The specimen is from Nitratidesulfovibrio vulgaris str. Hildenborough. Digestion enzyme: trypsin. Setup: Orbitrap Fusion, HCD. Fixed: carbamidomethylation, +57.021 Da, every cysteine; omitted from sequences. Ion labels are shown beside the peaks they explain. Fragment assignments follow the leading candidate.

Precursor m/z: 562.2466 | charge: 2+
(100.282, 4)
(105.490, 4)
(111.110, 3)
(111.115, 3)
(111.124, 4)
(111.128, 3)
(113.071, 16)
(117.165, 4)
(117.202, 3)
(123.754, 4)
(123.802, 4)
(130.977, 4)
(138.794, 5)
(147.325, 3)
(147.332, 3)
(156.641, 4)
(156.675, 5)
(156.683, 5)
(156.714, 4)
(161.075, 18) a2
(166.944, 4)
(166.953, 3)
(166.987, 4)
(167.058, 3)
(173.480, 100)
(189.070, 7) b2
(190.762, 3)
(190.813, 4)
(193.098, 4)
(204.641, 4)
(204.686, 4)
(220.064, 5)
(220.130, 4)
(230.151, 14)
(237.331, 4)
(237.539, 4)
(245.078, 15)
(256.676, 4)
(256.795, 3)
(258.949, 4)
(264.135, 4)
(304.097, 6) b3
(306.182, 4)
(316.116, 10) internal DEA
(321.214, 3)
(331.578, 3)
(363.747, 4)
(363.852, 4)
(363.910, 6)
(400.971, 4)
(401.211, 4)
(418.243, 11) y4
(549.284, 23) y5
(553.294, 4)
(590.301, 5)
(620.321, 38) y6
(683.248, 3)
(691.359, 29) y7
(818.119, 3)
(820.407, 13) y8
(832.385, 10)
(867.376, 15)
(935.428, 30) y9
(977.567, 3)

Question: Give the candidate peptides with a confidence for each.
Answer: GMDEAAMSVGR (very strong)

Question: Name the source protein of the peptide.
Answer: Methyl-accepting chemotaxis protein (DVU_0608, Q72EH0), residues 579 to 589.

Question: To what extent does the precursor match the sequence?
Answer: The theoretical value, m/z 562.2472, yields a relative error of -1.0 ppm.